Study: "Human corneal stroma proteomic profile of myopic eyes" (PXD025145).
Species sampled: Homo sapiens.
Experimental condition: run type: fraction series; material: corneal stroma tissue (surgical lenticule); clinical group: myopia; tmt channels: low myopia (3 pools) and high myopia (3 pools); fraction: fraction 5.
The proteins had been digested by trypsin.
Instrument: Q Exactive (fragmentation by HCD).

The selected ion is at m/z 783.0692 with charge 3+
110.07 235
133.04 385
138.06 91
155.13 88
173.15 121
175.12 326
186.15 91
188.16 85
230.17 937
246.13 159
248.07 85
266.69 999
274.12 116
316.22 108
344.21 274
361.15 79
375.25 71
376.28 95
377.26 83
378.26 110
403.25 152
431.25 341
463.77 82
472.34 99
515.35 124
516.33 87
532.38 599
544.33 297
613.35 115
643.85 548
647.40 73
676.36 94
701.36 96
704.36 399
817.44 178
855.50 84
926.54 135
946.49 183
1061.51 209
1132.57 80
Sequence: (+229.16)-NSLC(+57.02)IEN(+0.98)SC(+57.02)IAAHDK(+229.16)R
Estimated probability: 0.99
Modifications: a TMT 6/10/11-plex tag on the N-terminus, carbamidomethylation on C4, deamidation on N7, carbamidomethylation on C9 and a TMT 6/10/11-plex tag on K15
Calculated monoisotopic mass: 2346.1826 Da
Intensity explained: 87%
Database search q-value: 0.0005
Measured neutral mass: 2346.186 Da
Stretches of unproven order: S8-I10, A12-H13
Matched peaks: 266.69 (y2 2+); 230.17 (whole tag); 532.38 (y2); 643.85 (y9 2+); 704.36 (b4); 133.04 (Imm-C(cam)); 431.25 (b2); 175.12 (y1); 544.33 (b3); 344.21 (b1); 110.07 (Imm-H); 1061.51 (b7); 946.49 (b6); 817.44 (b5); 246.13 (int. LC(+57.02)-CO); 403.25 (a2); 926.54 (y6); 515.35 (y2-NH3); 274.12 (int. LC(+57.02)); 316.22 (a1); 701.36 (y10 2+); 676.36 (a4); 516.33 (a3); 248.07 (int. SC(+57.02)); 855.50 (y5); 463.77 (y6 2+); 361.15 (int. SLC(+57.02)); 647.40 (y3)